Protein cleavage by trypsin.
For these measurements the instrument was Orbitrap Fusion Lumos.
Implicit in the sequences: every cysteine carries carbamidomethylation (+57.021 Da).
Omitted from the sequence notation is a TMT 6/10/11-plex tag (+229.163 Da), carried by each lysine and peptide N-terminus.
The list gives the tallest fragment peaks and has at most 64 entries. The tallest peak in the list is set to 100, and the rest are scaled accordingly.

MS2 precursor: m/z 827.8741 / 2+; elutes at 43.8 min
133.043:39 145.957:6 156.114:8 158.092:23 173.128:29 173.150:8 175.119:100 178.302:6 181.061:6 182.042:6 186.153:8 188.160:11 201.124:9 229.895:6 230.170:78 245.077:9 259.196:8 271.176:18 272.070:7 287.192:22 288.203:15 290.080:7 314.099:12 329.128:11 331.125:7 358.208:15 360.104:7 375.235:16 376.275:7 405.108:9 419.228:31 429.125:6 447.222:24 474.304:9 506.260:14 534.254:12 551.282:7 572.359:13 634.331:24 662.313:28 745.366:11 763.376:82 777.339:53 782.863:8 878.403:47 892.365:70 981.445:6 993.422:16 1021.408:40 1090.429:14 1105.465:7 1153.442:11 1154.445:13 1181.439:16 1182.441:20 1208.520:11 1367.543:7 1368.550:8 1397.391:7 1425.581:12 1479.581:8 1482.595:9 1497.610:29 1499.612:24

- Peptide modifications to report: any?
  No, none to report.

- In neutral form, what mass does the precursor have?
  Applying (m/z − 1.00728) × 2 yields 1653.734 Da.

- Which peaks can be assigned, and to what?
  y1 at 175.12; y6 at 763.38; cleaved tag at 230.17; b6 at 892.37; b5 at 777.34; y7 at 878.40; b7 at 1021.41; imm(C(cam)) at 133.04; a2 at 419.23; SL-CO internal at 173.13; b4 at 662.31; b2 at 447.22; y5 at 634.33; y1-NH3 at 158.09; b1 at 287.19; b8 isotope at 1182.44; y2-NH3 at 271.18; y3 at 375.24; b8 at 1181.44; y8 at 993.42; y2 at 288.20; y3-NH3 at 358.21; a3 at 506.26; a8 isotope at 1154.45; b3 at 534.25; a8 at 1153.44; y10 at 1208.52; y6-H2O at 745.37; DEC internal at 405.11; SL internal at 201.12; y4 at 474.30; DE internal at 245.08; a1 at 259.20; y11 at 1368.55; EC-H2O internal at 272.07; b10 at 1367.54; DDE internal at 360.10; SQD internal at 331.13; EC internal at 290.08

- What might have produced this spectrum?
  GCSQDDECVSLR
Reliability: 99%

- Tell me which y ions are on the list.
  y1, y2, y3, y4, y5, y6, y7, y8, y10 and y11.

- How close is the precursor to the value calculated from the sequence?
  Calc. m/z 827.8718, error +2.8 ppm.